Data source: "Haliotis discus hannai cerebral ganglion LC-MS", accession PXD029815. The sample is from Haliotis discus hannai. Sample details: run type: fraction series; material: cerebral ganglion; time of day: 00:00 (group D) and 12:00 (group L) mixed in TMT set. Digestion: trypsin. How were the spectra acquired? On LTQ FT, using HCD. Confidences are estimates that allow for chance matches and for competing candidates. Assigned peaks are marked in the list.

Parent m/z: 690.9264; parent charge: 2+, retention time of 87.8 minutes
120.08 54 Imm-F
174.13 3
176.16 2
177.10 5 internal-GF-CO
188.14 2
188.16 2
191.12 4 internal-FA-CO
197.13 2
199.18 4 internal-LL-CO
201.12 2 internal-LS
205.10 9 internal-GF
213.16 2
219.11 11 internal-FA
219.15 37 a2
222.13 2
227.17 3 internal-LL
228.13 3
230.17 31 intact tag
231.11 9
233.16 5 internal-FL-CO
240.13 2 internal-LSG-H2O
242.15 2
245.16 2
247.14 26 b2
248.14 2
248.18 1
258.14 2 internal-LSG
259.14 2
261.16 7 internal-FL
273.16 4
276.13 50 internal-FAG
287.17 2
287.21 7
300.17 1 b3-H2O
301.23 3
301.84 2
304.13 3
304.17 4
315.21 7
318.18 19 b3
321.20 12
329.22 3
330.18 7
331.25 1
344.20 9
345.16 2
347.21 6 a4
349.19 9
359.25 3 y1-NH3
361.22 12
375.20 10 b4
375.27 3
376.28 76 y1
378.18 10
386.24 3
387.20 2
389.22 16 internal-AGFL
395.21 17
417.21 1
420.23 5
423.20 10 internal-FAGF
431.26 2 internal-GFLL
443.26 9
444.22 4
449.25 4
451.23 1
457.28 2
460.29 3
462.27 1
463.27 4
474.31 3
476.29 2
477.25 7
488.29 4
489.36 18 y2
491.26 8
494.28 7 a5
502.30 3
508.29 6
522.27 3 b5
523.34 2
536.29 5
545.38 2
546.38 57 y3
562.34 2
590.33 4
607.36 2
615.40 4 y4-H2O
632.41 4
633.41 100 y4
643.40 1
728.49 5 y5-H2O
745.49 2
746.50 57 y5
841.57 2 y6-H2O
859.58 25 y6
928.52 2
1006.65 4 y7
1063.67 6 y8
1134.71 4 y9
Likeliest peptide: VFAGFLLSGIK(tmt)
Assignment confidence: near certain
Other candidates: none
Chemical formula: C65[13C]4H110N13[15N]O15; Explained intensity: 73%; Cleavages seen: 9 of 10; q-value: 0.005; Precursor neutral mass: 1379.838 Da; Residues the ladder does not order: V1-F2